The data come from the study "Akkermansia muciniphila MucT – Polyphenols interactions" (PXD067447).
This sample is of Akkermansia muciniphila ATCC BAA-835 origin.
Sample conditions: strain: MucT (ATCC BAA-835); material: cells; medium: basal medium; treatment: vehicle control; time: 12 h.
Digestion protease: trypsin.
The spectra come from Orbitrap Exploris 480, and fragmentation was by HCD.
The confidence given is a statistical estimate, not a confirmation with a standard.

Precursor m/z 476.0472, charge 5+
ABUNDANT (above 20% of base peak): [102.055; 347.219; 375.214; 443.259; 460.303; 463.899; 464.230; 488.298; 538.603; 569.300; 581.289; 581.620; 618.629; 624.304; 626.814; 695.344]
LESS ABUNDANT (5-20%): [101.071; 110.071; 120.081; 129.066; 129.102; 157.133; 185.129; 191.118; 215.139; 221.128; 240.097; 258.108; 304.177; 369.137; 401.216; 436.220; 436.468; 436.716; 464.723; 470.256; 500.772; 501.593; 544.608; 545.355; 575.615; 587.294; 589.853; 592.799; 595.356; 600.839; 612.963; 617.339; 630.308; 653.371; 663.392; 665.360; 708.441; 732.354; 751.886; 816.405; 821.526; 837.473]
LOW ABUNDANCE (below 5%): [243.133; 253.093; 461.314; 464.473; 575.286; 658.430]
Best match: RFAIEQEIHDHDMVRLNPR
Match probability: 0.99
Calculated monoisotopic mass: 2375.1917 Da | Mass error: +3.3 ppm | Matched intensity: 61% | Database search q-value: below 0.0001 | Organism: Akkermansia muciniphila | Order not fixed by the main ion series: R1-F2, M13-R19
Assigned peaks: imm(Q) = 101.071, imm(E) = 102.055, imm(H) = 110.071, imm(F) = 120.081, internal-AI-CO = 157.133, internal-AI = 185.129, internal-IE-CO = 215.139, internal-EQ-H2O = 240.097, internal-IE = 243.133, internal-HD = 253.093, internal-EQ = 258.108, b2+ = 304.177, a3+ = 347.219, b3+ = 375.214, y7++ = 443.259, a4+ = 460.303, y11+++ = 463.899, y11+++ iso1 = 464.230, b4+ = 488.298, y8++ = 500.772, y12+++ = 501.593, y13+++ = 544.608, y9++ = 569.300, y14+++ = 587.294, b5+ = 617.339, y10++ = 626.814, y15+++ = 630.308, y11++ = 695.344, y12++ = 751.886, y13++ = 816.405